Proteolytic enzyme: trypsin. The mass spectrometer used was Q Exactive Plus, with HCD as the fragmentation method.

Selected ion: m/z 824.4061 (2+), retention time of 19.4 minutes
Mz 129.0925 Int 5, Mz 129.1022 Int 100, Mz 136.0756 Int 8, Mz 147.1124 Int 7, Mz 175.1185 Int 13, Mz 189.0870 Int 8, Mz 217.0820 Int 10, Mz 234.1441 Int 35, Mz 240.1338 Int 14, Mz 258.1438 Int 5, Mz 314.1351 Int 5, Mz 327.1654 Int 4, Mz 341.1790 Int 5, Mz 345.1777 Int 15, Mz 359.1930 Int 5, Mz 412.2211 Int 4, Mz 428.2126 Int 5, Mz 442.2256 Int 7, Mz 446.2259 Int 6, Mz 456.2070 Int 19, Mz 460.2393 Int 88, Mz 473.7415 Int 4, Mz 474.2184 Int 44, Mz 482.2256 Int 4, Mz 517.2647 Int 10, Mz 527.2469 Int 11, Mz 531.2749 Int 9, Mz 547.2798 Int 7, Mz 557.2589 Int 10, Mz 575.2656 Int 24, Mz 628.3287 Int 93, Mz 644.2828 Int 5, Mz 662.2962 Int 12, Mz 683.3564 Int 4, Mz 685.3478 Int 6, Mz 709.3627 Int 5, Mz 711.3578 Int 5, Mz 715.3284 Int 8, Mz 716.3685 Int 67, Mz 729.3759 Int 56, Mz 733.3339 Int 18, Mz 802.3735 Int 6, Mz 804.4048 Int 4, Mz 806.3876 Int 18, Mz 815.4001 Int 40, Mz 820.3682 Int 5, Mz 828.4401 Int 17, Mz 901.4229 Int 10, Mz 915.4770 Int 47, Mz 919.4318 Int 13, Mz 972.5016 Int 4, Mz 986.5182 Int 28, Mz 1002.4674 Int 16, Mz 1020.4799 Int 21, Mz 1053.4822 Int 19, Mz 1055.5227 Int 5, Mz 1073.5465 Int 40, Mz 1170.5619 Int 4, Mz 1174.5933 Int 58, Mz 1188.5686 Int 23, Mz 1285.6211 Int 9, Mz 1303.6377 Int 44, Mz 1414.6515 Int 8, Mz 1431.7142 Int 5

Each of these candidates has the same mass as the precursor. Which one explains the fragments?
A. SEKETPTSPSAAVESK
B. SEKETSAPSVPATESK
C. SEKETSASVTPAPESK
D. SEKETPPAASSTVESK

C fits best.

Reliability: 0.99
Peak assignments: {"y1": 147.1124, "y2": 234.1441, "y4": 460.2393, "y5": 531.2749, "y6": 628.3287, "y7": 729.3759, "y8": 828.4401, "y9": 915.4770, "y10": 986.5182, "y11": 1073.5465, "y12": 1174.5933, "y13": 1303.6377, "y14": 1431.7142, "y14^2+": 716.3685, "b2": 217.0820, "b3": 345.1777, "b4": 474.2184, "b5": 575.2656, "b6": 662.2962, "b7": 733.3339, "b8": 820.3682, "b9": 919.4318, "b10": 1020.4799, "b12": 1188.5686, "b13": 1285.6211, "b14": 1414.6515, "y1-H2O": 129.1022, "y4-H2O": 442.2256, "y7-H2O": 711.3578, "y11-H2O": 1055.5227, "b3-H2O": 327.1654, "b4-H2O": 456.2070, "b5-H2O": 557.2589, "b6-H2O": 644.2828, "b7-H2O": 715.3284, "b9-H2O": 901.4229, "b10-H2O": 1002.4674, "b12-H2O": 1170.5619, "a2": 189.0870, "a4": 446.2259, "precursor-H2O^2+": 815.4001, "EK-H2O internal": 240.1338, "EK internal": 258.1438, "PES internal": 314.1351, "KET-H2O internal": 341.1790, "KET internal": 359.1930, "PAPES internal": 482.2256}